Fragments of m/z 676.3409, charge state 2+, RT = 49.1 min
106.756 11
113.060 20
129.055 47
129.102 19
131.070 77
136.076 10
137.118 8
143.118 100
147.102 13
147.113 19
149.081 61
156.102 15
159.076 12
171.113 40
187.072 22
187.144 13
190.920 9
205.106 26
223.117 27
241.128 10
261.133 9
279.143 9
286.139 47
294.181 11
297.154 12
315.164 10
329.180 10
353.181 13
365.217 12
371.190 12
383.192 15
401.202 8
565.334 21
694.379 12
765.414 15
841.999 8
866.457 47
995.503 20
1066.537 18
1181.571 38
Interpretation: AVDAETAEK[Lactyl]AFK
Confidence in the match: more likely than not
Measured neutral mass: 1350.667 Da
Peak identities: 129.102: y1-H2O, 143.118: a2, 147.113: y1, 159.076: internal DA-CO, 171.113: b2, 187.072: internal DA, 286.139: b3, 294.181: y2, 365.217: y3, 383.192: internal AEK[Lactyl]-H2O, 401.202: internal AEK[Lactyl], 565.334: y4, 694.379: y5, 765.414: y6, 866.457: y7, 995.503: y8, 1066.537: y9, 1181.571: y10

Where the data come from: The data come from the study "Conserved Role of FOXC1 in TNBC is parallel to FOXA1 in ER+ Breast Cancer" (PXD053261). The specimen is from Homo sapiens. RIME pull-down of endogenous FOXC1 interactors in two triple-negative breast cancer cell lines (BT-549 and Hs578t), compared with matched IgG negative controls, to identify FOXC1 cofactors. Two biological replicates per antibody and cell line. Cells double crosslinked with DSG and formaldehyde; nuclear lysate immunoprecipitated with anti-FOXC1 or IgG on magnetic beads; on-bead tryptic digest; LC-MS/MS on Q Exactive HF. Recorded for this sample: strain: BT-549; material: cells (chromatin lysate); health: triple-negative breast cancer; medium: RPMI 1640 with 10% FBS; treatment: anti-FOXC1 pull-down; extract: RIME immunoprecipitation, on-bead tryptic digest. Peptides were produced with trypsin as the protease. Run on Q Exactive HF, fragmented with HCD.